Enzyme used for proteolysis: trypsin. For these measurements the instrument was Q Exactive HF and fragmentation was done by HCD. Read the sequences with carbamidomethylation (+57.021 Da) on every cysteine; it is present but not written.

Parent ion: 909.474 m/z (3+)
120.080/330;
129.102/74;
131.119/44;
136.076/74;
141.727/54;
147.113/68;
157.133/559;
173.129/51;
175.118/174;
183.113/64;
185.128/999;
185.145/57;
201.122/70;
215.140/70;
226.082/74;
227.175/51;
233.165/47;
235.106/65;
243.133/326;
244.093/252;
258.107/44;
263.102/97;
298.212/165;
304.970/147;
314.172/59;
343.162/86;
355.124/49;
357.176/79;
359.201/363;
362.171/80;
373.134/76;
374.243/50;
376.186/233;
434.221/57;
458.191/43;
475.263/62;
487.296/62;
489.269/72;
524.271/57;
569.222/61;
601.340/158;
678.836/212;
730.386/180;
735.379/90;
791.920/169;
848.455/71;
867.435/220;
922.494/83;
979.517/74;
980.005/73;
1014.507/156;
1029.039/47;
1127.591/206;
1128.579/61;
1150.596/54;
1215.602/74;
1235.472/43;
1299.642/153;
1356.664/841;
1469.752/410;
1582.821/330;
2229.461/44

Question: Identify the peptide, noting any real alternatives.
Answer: LALENEVDFILLGGDLFHENKPSR 0.99

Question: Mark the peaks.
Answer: 120.080 is imm. F; 157.133 is a2; 175.118 is y1; 185.128 is b2; 215.140 is int(LE-CO); 226.082 is int(EN-H2O); 227.175 is int(IL); 235.106 is int(DF-CO); 243.133 is int(LE); 244.093 is int(EN); 263.102 is int(DF); 298.212 is b3; 314.172 is int(ALE); 343.162 is int(NEV); 355.124 is int(ENE-H2O); 357.176 is y6-NH3^2+; 359.201 is y3; 362.171 is int(VDF); 373.134 is int(ENE); 374.243 is int(FIL); 376.186 is int(DFI); 434.221 is y7^2+; 487.296 is y4; 489.269 is int(DFIL); 524.271 is b5-NH3; 601.340 is y5; 678.836 is y12^2+; 730.386 is y6; 735.379 is y13^2+; 791.920 is y14^2+; 848.455 is y15^2+; 867.435 is y7; 979.517 is y17^2+; 1014.507 is y8; 1029.039 is y18^2+; 1127.591 is y9; 1150.596 is y20^2+; 1299.642 is y11; 1356.664 is y12; 1469.752 is y13; 1582.821 is y14

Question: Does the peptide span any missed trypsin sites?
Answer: No site was missed.

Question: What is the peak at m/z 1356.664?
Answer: That peak, m/z 1356.664, is y12: the last 12 residues (GGDLFHENKPSR), charge 1+.

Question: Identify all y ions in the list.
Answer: y1, y3, y4, y5, y6, y7, y8, y9, y11, y12, y13, y14, y15, y17, y18 and y20.

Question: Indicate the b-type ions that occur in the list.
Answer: b2 and b3.